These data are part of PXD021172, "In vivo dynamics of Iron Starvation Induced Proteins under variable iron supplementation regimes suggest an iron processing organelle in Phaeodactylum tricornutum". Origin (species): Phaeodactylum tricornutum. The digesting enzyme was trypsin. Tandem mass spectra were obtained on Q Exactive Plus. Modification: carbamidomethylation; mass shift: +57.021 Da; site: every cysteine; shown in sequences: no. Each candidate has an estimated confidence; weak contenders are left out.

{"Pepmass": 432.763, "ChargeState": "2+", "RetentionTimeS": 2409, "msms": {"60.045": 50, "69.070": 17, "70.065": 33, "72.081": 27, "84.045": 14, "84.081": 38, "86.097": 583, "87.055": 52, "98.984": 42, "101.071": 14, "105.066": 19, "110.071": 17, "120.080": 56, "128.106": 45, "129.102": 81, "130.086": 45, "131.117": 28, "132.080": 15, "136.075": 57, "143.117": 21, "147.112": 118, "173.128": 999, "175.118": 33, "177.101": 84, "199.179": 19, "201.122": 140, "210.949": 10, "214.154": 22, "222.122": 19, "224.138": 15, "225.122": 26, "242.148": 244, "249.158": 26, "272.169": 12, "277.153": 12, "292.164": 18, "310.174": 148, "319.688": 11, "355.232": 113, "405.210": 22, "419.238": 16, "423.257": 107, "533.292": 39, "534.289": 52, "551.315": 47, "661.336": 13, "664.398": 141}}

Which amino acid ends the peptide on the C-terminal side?
Lysine, K.

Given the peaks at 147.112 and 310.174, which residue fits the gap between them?
The interval measures 163.062 and matches tyrosine (Y), residue mass 163.063.

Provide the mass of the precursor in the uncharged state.
Take the m/z, subtract 1.00728, multiply what remains by 2, and you get 863.511 Da.

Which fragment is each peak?
y1 +K at 147.112 | y2 +Y at 310.174 | y3 +L at 423.257 | y4 +Q at 551.315 | y5 +I at 664.398 | b2 +SI at 201.122 | y1-H2O at 129.102 | y1-NH3 at 130.086 | y2-H2O at 292.164 | y4-NH3 at 534.289 | a1 at 60.045 | a2 at 173.128 | internal IQ-CO at 214.154 | internal IQ at 242.148 | internal LY-CO at 249.158 | internal LY at 277.153 | internal IIQ at 355.232 | internal QLY at 405.210 | immonium Q-NH3 at 84.045 | immonium K-NH3 at 84.081 | immonium L/I at 86.097 | immonium Q at 101.071 | immonium Y at 136.075

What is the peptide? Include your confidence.
SIIQLYK
Certainty: confident, 99%
Also possible: none

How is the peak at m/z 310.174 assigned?
That's y2 at m/z 310.174, in other words the last 2 residues (YK), charge 1+.

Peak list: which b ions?
b2.